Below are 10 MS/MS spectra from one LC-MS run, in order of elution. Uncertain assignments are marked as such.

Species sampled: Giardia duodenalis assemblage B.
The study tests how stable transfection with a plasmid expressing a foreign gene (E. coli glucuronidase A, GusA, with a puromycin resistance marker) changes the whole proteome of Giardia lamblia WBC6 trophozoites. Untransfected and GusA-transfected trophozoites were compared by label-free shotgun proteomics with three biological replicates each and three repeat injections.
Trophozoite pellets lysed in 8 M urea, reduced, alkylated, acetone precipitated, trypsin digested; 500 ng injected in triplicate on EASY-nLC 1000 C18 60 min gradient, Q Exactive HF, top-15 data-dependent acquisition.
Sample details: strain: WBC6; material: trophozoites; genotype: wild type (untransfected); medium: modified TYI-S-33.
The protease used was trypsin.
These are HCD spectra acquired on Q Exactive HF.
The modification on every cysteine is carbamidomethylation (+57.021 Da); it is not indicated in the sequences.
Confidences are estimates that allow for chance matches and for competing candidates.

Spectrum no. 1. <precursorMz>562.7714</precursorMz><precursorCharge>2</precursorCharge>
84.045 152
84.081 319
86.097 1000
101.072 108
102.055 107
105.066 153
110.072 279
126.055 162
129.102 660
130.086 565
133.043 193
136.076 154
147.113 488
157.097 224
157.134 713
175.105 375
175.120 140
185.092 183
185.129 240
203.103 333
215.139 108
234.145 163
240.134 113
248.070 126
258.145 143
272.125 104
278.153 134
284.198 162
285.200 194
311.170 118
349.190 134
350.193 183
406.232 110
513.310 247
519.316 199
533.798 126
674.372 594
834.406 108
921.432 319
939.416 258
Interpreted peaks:
ion	m/z
y(1) +K	147.11
y(6)	674.37
y(7) +C	834.41
y(8) +S	921.43
b(2) +TT	203.10
y(1)-H2O	129.10
y(1)-NH3	130.09
b(2)-H2O	185.09
b(3)-H2O	272.13
a(2)	175.11
immonium E-H2O	84.05
immonium K-NH3	84.08
immonium L/I	86.10
immonium E	102.06
immonium C(cam)	133.04
Candidates:
1) TTSCPSETLK isolated at M+1 (90%)
PTMs: only the fixed ones
Formula: C45H78N12O19S
Theoretical neutral mass: 1122.5227 Da

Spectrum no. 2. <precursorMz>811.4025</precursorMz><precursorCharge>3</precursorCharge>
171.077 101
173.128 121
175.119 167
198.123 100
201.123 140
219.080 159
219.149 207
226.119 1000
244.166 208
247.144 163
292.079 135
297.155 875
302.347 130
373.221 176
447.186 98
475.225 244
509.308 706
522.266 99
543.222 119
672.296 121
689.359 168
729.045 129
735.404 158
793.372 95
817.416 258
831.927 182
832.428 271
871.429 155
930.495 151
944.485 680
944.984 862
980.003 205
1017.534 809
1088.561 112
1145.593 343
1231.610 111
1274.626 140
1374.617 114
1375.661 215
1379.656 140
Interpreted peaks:
ion	m/z
y(2) +PK	244.17
y(5) +PPA	509.31
y(7) +PE	735.40
y(10) +PAN	1017.53
y(16)++	831.93
y(19)++ +PGA	944.49
y(20)++ +A	980.00
b(5)	543.22
a(2)	219.08
int(APG)	226.12
int(PQA)	297.16
int(PSFD)	447.19
int(PQAPGA)	522.27
y(16)++ M+1	832.43
y(19)++ M+1	944.98
Candidates:
1) DMPQAPGAPSFDAKPANPEPPAPK isolated at M+2 (90%)
PTMs: none
Formula: C108H164N28O34S
Theoretical neutral mass: 2429.1685 Da
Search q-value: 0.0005

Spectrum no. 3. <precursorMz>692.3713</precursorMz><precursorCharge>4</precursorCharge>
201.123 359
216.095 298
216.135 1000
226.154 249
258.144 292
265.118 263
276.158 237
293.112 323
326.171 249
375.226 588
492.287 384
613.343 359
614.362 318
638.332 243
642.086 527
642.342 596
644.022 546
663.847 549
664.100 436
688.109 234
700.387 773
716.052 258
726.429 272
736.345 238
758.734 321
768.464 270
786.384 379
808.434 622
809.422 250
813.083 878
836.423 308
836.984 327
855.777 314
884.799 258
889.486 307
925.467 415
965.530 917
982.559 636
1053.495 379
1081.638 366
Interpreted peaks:
ion	m/z
y(2) +EK	276.16
y(3) +V	375.23
y(6) +PLD	700.39
y(9) +GPK	982.56
y(10) +V	1081.64
y(14)++	768.46
y(15)++ +H	836.98
y(17)++ +PC	965.53
y(17)+++	644.02
y(20)+++ +ESQ	758.73
y(21)+++ +Y	813.08
y(22)+++ +K	855.78
y(23)+++ +S	884.80
y(23)++++	663.85
b(2) +IS	201.12
b(4) +KY	492.29
b(7) +ESQ	836.42
b(13)++	786.38
y(2)-H2O	258.14
int(SK)	216.14
int(PK)	226.15
int(YE-CO)	265.12
int(YE)	293.11
int(PLD)	326.17
int(PCHVEL)	736.35
y(23)++++ M+1	664.10
Candidates:
1) ISKYESQPCHVELIVGPKPLDVEK isolated at M+1 (99%)
PTMs: only the fixed ones
Formula: C124H201N31O38S
Theoretical neutral mass: 2764.4470 Da
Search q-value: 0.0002

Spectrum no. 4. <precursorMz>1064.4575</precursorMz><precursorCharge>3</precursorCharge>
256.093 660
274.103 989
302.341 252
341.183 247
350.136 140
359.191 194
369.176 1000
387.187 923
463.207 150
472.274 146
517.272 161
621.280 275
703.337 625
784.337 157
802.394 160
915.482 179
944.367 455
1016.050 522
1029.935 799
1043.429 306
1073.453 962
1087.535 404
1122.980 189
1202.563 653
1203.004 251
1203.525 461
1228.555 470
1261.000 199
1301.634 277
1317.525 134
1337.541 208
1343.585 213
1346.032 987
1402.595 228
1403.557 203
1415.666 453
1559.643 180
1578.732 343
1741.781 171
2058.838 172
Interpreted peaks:
ion	m/z
y(4)	463.21
y(6) +GT	621.28
y(7) +Y	784.34
y(8) +C	944.37
y(9) +V	1043.43
y(11) +GK	1228.56
y(12) +D	1343.59
y(14) +TD	1559.64
y(18)	2058.84
y(18)++	1029.94
y(19)++ +S	1073.45
y(20)++ +V	1122.98
y(21)++ +C	1203.00
y(23)++ +ND	1317.53
y(24)++ +G	1346.03
y(25)++ +I	1402.60
b(3) +DGT	274.10
b(4) +L	387.19
y(24)-NH3++	1337.54
b(3)-H2O	256.09
b(4)-H2O	369.18
a(4)	359.19
Candidates:
1) DGTLIGNDCVSPECLTDDGKVCYGTGACR isolated at M+1 (99%)
PTMs: only the fixed ones
Formula: C127H204N38O50S4
Theoretical neutral mass: 3189.3471 Da
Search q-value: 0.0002

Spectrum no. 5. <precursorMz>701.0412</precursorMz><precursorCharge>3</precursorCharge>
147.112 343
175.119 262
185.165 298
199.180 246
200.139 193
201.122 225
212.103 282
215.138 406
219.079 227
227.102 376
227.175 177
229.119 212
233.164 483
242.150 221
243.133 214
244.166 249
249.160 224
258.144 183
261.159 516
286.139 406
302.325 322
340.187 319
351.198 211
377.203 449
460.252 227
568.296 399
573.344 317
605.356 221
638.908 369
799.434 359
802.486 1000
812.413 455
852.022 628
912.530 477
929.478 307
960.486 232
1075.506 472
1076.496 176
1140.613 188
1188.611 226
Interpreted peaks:
ion	m/z
y(1) +K	147.11
y(3) +TE	377.20
y(6)++ +PNI	351.20
y(8) +MQ	960.49
y(9) +D	1075.51
y(10) +L	1188.61
b(2) +LF	261.16
b(5) +LQA	573.34
b(7) +PE	799.43
b(8) +I	912.53
b(10) +LD	1140.61
y(2)-H2O	258.14
y(7)-NH3	812.41
a(2)	233.16
int(PEI)	340.19
int(FLQA)	460.25
int(PEILD)	568.30
Candidates:
1) LFLQAPEILDMQPNITEK isolated at M+1 (99%)
PTMs: none
Formula: C95H154N22O29S
Theoretical neutral mass: 2099.0973 Da
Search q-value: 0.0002

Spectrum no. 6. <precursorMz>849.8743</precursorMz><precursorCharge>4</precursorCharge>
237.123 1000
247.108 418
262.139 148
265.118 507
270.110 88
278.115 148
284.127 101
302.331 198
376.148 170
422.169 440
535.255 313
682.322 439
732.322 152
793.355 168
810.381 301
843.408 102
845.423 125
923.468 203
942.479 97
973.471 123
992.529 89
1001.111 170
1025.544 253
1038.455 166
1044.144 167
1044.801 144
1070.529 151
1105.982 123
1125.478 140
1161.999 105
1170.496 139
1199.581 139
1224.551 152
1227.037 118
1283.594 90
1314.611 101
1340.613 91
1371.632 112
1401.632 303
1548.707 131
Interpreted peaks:
ion	m/z
y(2) +DK	262.14
y(3) +C	422.17
y(4) +L	535.26
y(5) +F	682.32
y(6) +Q	810.38
y(7) +L	923.47
y(8) +F	1070.53
y(9) +E	1199.58
y(10) +D	1314.61
y(11) +S	1401.63
y(12) +F	1548.71
y(17)++	1105.98
y(18)++ +E	1170.50
y(19)++ +I	1227.04
y(20)++ +L	1283.59
y(21)++ +N	1340.61
y(24)+++ +SAY	1001.11
y(25)+++ +E	1044.14
b(2) +YT	265.12
y(6)-NH3	793.36
y(18)-NH3++	1162.00
b(2)-H2O	247.11
b(3)-H2O	376.15
a(2)	237.12
int(YN)	278.12
Candidates:
1) YTESAYNLIEHNCNHFSDEFLQFLCDK isolated at M+2 (90%)
2) YTESAYN[Deamidated]LIEHNCNHFSDEFLQFLCDK isolated at M+1 (10%)
PTMs: only the fixed ones
Formula: C150H212N38O49S2
Theoretical neutral mass: 3393.4707 Da
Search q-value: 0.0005

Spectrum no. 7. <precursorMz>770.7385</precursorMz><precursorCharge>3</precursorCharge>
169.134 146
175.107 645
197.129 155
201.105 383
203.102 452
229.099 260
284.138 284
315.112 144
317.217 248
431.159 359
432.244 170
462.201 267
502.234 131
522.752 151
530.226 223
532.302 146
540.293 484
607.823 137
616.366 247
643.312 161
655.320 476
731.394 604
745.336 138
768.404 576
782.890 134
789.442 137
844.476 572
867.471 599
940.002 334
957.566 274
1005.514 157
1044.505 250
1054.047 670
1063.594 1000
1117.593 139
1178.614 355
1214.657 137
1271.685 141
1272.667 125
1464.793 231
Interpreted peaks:
ion	m/z
y(4)	540.29
y(5) +D	655.32
y(6) +L	768.40
y(7) +V	867.47
y(9) +PV	1063.59
y(9)++	532.30
y(10) +D	1178.61
y(13) +GTK	1464.79
y(14)++ +L	789.44
y(17)++ +SDV	940.00
y(18)++ +M	1005.51
y(19)++ +P	1054.05
b(2) +TT	203.10
a(2)	175.11
int(PV-CO)	169.13
int(PV)	197.13
int(PM-CO)	201.11
int(PM)	229.10
int(PMSD)	431.16
int(PMSDV)	530.23
int(PMSDVL)	643.31
Candidates:
1) TTPMSDVLGTKDPVVLDFFAR isolated at M+1 (99%)
PTMs: none
Formula: C104H165N25O32S
Theoretical neutral mass: 2308.1773 Da
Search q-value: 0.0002

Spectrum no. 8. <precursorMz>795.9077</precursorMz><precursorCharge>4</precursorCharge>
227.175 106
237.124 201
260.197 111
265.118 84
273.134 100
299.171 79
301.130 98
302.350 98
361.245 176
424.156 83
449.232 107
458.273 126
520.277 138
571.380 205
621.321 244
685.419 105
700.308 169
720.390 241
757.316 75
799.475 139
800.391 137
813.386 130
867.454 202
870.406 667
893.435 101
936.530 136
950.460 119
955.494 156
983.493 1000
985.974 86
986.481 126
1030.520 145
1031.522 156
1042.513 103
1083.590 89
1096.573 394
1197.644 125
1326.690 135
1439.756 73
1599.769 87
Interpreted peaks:
ion	m/z
y(2) +IK	260.20
y(3) +T	361.25
y(5) +PL	571.38
y(6) +N	685.42
y(7) +N	799.48
y(8) +H	936.53
y(9) +F	1083.59
y(10) +N	1197.64
y(11) +E	1326.69
y(12) +L	1439.76
y(12)++	720.39
y(13) +C	1599.77
y(13)++	800.39
y(14)++ +W	893.44
y(15)++ +N	950.46
y(16)++ +A	985.97
y(17)++ +L	1042.51
b(6)	700.31
b(7) +I	813.39
b(8) +G	870.41
b(9) +L	983.49
b(10) +I	1096.57
a(9)	955.49
int(LI)	227.18
int(YH-CO)	273.13
int(LAN)	299.17
int(YH)	301.13
int(HGND)	424.16
y(16)++ M+1	986.48
Candidates:
1) IYHGNDIGLILANWCLENFHNNPLTIK isolated at M+1 (99%)
PTMs: only the fixed ones
Formula: C145H219N39O40S
Theoretical neutral mass: 3178.6022 Da
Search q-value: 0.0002

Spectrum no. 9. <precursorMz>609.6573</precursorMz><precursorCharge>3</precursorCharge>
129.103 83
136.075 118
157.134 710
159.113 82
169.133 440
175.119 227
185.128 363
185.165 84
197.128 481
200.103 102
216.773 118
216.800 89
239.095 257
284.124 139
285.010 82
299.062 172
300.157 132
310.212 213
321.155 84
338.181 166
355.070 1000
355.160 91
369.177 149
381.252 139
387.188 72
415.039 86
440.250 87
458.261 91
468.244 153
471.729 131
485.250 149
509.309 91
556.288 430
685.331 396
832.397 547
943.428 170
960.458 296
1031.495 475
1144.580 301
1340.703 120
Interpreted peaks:
ion	m/z
y(1) +R	175.12
y(2) +Y	338.18
y(3) +F	485.25
y(4) +A	556.29
y(5) +E	685.33
y(6) +F	832.40
y(7) +Q	960.46
y(8) +A	1031.50
y(9) +L	1144.58
y(11) +PV	1340.70
b(2) +AL	185.13
b(3) +D	300.16
b(4) +S	387.19
y(2)-NH3	321.16
y(7)-NH3	943.43
y(7)-H2O++	471.73
b(4)-H2O	369.18
b(5)-H2O	468.24
a(2)	157.13
int(VP-CO)	169.13
int(VP)	197.13
int(AQ)	200.10
int(PVL)	310.21
int(PVLA)	381.25
int(PVLAQ)	509.31
immonium Y	136.08
Candidates:
1) ALDSVPVLAQFEAFYR isolated at M+1 (99%)
PTMs: none
Formula: C86H128N20O24
Theoretical neutral mass: 1824.9410 Da
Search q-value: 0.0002

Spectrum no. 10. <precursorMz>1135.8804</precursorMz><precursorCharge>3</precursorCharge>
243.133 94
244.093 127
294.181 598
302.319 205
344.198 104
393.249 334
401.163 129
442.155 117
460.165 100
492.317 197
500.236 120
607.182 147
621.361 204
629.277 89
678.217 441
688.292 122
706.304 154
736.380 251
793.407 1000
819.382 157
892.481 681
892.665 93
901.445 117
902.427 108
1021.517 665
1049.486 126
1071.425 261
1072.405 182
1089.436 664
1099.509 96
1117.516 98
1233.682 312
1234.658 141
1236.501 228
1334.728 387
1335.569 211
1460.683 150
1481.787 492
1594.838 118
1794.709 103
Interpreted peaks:
ion	m/z
y(2) +FK	294.18
y(3) +V	393.25
y(4) +V	492.32
y(5) +E	621.36
y(6) +D	736.38
y(7) +G	793.41
y(8) +V	892.48
y(9) +E	1021.52
y(11) +VI	1233.68
y(12) +T	1334.73
y(13) +F	1481.79
int(EI)	243.13
int(NE)	244.09
int(NESE)	460.17
Candidates:
1) AM[Oxidation]ECDAPNTVFVNESEIFTVIEVGDEVVFK isolated at M+1 (40%)
2) AMECDAP[Oxidation]NTVFVNESEIFTVIEVGDEVVFK isolated at M+1 (40%)
3) other (20%)